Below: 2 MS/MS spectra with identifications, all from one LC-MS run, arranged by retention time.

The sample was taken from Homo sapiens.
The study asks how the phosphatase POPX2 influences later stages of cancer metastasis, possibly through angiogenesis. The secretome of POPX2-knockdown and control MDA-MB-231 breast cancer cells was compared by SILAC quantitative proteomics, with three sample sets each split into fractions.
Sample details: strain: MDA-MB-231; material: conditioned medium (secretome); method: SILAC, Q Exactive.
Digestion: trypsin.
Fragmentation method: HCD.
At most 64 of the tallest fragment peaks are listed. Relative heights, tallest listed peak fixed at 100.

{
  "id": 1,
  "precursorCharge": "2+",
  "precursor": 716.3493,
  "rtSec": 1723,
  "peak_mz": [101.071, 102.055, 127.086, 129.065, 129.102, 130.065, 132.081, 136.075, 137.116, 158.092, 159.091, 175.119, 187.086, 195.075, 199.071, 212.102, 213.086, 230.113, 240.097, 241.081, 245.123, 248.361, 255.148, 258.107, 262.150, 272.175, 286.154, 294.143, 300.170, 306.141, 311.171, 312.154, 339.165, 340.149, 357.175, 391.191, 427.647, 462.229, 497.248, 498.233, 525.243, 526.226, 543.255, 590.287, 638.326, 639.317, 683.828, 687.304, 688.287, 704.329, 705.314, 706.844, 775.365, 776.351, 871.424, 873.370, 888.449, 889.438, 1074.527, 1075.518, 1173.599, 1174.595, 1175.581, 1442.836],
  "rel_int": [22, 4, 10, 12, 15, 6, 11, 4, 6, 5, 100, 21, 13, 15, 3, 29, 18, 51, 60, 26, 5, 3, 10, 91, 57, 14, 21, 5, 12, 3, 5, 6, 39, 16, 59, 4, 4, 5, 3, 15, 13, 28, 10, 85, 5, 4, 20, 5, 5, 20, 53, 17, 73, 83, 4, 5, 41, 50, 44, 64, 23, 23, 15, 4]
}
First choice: QEVWLAN[Deamidated]GAAESR, strong, 95%
Assigned peaks:
* 101.071 = a1
* 102.055 = imm(E)
* 129.065 = int(GA)
* 158.092 = y1-NH3
* 159.091 = imm(W)
* 175.119 = y1
* 230.113 = a2
* 240.097 = b2-H2O
* 241.081 = b2-NH3
* 245.123 = y2-NH3
* 258.107 = b2
* 262.150 = y2
* 272.175 = int(WL-CO)
* 286.154 = int(VW)
* 300.170 = int(WL)
* 339.165 = b3-H2O
* 340.149 = b3-NH3
* 357.175 = b3
* 391.191 = y3
* 462.229 = y4
* 525.243 = b4-H2O
* 526.226 = b4-NH3
* 543.255 = b4
* 590.287 = y6
* 638.326 = b5-H2O
* 639.317 = b5-NH3
* 687.304 = y7-H2O
* 688.287 = y7-NH3
* 705.314 = y7
* 776.351 = y8
* 871.424 = y9-H2O
* 889.438 = y9
* 1075.518 = y10

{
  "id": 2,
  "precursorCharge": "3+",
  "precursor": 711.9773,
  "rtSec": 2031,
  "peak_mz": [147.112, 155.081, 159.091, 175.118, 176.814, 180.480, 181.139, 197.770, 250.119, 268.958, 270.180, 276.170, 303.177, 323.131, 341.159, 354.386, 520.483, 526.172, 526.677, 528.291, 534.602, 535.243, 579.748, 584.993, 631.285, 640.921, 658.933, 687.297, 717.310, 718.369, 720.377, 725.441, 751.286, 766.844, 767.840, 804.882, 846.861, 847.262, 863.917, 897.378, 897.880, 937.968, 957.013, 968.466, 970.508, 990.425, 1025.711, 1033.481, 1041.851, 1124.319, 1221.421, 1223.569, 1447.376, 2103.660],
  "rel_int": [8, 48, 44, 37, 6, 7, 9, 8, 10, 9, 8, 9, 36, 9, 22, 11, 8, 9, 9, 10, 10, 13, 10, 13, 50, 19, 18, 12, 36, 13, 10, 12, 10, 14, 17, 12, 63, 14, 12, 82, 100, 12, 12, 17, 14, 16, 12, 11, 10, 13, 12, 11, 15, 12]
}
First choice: GPWTC[Carbamidomethyl]VGDMNRNQGEEQR, strong, 90%
Assigned peaks:
* 155.081 = b2
* 159.091 = imm(W)
* 175.118 = y1
* 303.177 = y2
* 341.159 = b3
* 631.285 = y10^2
* 717.310 = y12^2
* 766.844 = y13^2
* 846.861 = y14^2
* 897.378 = y15^2
* 897.880 = y15^2 13C
* 990.425 = y16^2